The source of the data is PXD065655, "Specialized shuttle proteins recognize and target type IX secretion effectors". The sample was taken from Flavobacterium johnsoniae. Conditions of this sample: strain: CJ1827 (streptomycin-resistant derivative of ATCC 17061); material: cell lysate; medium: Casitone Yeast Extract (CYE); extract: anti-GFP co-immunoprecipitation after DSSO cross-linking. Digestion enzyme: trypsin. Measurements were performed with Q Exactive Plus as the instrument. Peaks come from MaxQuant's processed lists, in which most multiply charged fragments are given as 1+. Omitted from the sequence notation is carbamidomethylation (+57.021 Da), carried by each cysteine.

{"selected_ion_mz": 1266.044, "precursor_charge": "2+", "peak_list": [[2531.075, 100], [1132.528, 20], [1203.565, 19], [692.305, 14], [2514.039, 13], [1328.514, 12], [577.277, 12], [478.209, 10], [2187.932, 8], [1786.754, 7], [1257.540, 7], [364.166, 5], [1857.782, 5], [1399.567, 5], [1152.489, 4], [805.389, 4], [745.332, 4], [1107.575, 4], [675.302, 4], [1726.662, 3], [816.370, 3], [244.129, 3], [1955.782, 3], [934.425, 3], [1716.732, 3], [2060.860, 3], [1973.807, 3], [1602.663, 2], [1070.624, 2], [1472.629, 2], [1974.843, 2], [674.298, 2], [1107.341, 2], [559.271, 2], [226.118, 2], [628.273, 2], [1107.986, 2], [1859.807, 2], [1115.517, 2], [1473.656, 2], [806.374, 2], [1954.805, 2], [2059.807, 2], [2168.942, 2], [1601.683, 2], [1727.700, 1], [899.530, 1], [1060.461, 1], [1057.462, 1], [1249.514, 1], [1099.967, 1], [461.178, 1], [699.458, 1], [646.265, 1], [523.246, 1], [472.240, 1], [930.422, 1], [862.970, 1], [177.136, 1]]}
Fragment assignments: 364.166 (y3) | 478.209 (y4) | 577.277 (y5) | 692.305 (y6) | 805.389 (y7) | 934.425 (y8) | 1132.528 (y10) | 1203.565 (y11) | 1472.629 (y14) | 1601.683 (y15) | 1786.754 (y17) | 1857.782 (y18) | 2059.807 (y20) | 2187.932 (y21) | 472.240 (b4) | 559.271 (b5) | 674.298 (b6) | 745.332 (b7) | 816.370 (b8) | 930.422 (b9) | 1328.514 (b13) | 1399.567 (b14) | 1726.662 (b17) | 1954.805 (b19) | 461.178 (y4-NH3) | 1115.517 (y10-NH3) | 1955.782 (y19-NH3) | 1257.540 (parent-NH3^2+) | 2531.075 (parent) | 244.129 (internal DK) | 1473.656 (y14 isotope) | 1602.663 (y15 isotope)
Possible identities:
#1 VEDKSDAANEN[-17.0265]GDAPTEIDVNGCK [more likely than not]